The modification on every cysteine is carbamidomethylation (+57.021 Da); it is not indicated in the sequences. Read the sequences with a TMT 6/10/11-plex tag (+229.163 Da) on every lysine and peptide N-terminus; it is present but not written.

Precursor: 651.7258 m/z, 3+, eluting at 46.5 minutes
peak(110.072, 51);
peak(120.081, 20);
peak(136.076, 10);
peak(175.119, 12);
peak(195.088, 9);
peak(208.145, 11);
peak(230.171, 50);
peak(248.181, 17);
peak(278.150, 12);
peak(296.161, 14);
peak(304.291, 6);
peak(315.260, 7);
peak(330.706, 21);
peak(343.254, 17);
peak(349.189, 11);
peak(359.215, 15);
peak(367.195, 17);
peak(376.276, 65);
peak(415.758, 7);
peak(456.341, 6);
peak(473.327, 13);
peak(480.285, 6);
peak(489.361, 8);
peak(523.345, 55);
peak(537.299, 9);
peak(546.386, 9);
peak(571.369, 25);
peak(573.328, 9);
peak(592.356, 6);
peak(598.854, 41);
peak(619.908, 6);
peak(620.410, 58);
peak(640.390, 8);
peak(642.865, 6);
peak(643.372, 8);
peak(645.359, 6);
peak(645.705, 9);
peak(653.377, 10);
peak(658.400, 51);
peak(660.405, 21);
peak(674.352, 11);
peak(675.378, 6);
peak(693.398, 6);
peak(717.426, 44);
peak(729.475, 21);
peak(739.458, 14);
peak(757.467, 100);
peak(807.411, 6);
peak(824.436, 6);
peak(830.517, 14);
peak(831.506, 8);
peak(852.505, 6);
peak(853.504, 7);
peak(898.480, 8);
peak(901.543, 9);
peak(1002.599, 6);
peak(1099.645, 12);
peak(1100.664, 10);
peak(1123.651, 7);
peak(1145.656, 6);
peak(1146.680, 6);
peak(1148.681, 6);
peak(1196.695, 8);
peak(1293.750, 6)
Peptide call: LLDSVPPTAIGHFK
Certainty: very strong
Formula: C86[13C]8H151N19[15N]2O23; Mass error: +2.8 ppm; Matched intensity: 71%; Bond coverage: 13 of 13; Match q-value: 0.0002; Measured neutral mass: 1952.156 Da; Stretches of unproven order: none
Annotation: 110.072 (imm. H), 120.081 (imm. F), 195.088 (int GH), 230.171 (cleaved tag), 278.150 (int PPT-H2O), 296.161 (int PPT), 315.260 (a1), 330.706 (y3^2), 343.254 (b1), 359.215 (y4^2), 367.195 (int PPTA), 376.276 (y1), 415.758 (y5^2), 456.341 (b2), 480.285 (int PPTAI), 523.345 (y2), 571.369 (b3), 598.854 (y9^2), 640.390 (b4-H2O), 643.372 (y3-NH3), 658.400 (b4), 660.405 (y3), 717.426 (y4), 729.475 (a5), 739.458 (b5-H2O), 757.467 (b5), 830.517 (y5), 901.543 (y6), 1002.599 (y7), 1099.645 (y8), 1123.651 (b9), 1196.695 (y9), 1293.750 (b11)

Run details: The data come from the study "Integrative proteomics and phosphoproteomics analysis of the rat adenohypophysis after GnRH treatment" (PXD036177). Sample organism: Rattus norvegicus. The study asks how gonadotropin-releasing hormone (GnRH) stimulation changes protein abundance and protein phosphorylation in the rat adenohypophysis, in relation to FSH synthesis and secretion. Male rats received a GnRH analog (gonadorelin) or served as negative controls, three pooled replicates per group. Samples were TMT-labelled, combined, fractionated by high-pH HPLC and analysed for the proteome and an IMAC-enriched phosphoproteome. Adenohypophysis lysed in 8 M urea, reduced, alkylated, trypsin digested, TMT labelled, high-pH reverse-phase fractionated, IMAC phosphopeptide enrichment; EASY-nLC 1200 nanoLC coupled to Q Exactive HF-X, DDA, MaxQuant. Experimental condition: material: adenohypophysis; multiplexed conditions: negative control and GnRH (gonadorelin) treated. Cleaved with trypsin. Fragmentation was done with HCD.